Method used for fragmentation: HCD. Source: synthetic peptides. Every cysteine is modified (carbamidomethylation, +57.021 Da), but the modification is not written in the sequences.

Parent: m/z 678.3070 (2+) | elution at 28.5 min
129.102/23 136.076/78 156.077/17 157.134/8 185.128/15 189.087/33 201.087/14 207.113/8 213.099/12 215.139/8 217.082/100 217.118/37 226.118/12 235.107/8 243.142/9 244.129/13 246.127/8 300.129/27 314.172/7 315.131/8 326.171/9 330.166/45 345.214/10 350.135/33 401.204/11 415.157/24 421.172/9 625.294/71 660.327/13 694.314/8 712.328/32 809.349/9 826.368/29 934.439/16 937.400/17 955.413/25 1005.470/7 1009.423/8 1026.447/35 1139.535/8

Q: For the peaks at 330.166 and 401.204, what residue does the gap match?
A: The interval measures 71.038 and matches alanine (A), residue mass 71.037.

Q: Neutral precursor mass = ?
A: From (m/z − 1.00728) × 2 we get 1354.599 Da.

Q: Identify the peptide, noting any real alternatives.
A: {"SELAENSPLDSGH": "very high, 99%"}

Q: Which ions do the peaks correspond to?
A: b2 = 217.082; y6 = 625.294; b3 = 330.166; y10 = 1026.447; a2 = 189.087; y7 = 712.328; y8 = 826.368; y3 = 300.129; y9 = 955.413; y4 = 415.157; y1 = 156.077; y9-18 = 937.400; internal LA = 185.128; internal AE = 201.087; y2 = 213.099; b4 = 401.204; y8-17 = 809.349; internal PLD = 326.171; internal LA-28 = 157.134; y11 = 1139.535; y7-18 = 694.314; y10-17 = 1009.423; internal AEN = 315.131; internal ELA = 314.172

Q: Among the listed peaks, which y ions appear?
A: y1, y2, y3, y4, y6, y7, y8, y9, y10 and y11.